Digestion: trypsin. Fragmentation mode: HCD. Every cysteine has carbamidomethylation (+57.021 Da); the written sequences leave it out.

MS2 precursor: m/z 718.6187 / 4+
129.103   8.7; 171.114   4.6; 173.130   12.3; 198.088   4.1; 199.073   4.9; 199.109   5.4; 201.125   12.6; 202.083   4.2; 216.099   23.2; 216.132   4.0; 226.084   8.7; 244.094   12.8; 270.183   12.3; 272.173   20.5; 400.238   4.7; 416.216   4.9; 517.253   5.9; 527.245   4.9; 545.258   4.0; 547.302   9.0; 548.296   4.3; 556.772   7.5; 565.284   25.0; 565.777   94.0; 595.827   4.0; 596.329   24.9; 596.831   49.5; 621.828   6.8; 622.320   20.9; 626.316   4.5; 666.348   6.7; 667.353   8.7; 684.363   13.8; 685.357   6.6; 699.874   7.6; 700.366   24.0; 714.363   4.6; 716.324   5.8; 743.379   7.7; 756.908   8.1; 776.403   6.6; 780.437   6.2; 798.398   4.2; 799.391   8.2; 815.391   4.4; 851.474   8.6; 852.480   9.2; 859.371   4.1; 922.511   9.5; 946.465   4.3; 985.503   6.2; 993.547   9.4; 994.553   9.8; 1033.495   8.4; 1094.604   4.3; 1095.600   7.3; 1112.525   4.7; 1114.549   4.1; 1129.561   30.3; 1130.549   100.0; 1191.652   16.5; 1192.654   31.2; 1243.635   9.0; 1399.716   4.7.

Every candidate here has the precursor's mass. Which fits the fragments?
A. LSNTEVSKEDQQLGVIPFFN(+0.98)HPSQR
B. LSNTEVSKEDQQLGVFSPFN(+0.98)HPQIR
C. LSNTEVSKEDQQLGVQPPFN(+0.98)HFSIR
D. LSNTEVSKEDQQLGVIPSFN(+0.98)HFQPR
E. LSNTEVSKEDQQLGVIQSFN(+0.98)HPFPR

Result: D, LSNTEVSKEDQQLGVIPSFN(+0.98)HFQPR.

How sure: secure
Peak annotations: 1130.55 [y9], 565.78 [y9(2+)], 700.37 [y12(2+)], 216.10 [internal NT], 622.32 [y10(2+)], 272.17 [y2], 684.36 [y5], 244.09 [internal DQ], 201.13 [b2], 173.13 [a2], 270.18 [internal LGV], 1243.64 [y10], 547.30 [y4], 1033.50 [y8], 799.39 [y6], 756.91 [y13(2+)], 743.38 [y19(3+)], 556.77 [y9-H2O(2+)], 776.40 [y20(3+)], 517.25 [y8(2+)], 416.22 [b4], 527.25 [b5-H2O], 1112.53 [y9-H2O], 400.24 [y3], 1399.72 [y12], 714.36 [y18(3+)], 171.11 [internal LG], 626.32 [b6-H2O], 946.47 [y7], 202.08 [internal SN], 198.09 [internal NT-H2O], 545.26 [b5]